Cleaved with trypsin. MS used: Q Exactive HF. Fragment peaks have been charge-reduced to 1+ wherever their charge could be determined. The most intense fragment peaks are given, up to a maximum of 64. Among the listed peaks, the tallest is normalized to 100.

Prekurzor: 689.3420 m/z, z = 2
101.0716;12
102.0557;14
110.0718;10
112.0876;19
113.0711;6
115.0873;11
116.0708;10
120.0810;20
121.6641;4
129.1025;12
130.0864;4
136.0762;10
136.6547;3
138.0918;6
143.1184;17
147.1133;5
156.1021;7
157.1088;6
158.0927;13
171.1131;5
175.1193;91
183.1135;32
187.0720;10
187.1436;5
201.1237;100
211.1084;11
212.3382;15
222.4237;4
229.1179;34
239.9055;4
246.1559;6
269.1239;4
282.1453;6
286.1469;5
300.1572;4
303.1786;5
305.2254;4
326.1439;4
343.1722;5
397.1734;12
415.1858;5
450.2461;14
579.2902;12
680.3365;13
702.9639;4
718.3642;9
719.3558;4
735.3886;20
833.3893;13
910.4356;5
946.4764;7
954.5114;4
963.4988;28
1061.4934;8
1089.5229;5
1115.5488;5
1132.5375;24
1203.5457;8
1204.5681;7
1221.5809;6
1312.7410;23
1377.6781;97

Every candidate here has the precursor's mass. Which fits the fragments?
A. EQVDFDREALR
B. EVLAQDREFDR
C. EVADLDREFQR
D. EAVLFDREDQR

Option C, EVADLDREFQR. Per candidate, the matched b and y ions number 2 for A, 3 for B, 10 for C and 4 for D.

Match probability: 0.99
Assignments:
  101.0716 Imm-Q
  102.0557 a1
  112.0876 Imm-R-17
  120.0810 Imm-F
  143.1184 VA-28 internal
  157.1088 y1-18
  158.0927 y1-17
  171.1131 VA internal
  175.1193 y1
  187.0720 AD internal
  201.1237 a2
  211.1084 b2-18
  229.1179 b2
  282.1453 b3-18
  286.1469 y2-17
  300.1572 b3
  303.1786 y2
  397.1734 b4-18
  415.1858 b4
  450.2461 y3
  579.2902 y4
  680.3365 precursor-18(2+)
  718.3642 y5-17
  735.3886 y5
  833.3893 y6-17
  910.4356 b8-18
  946.4764 y7-17
  963.4988 y7
  1061.4934 y8-17
  1132.5375 y9-17
  1203.5457 b10
  1377.6781 precursor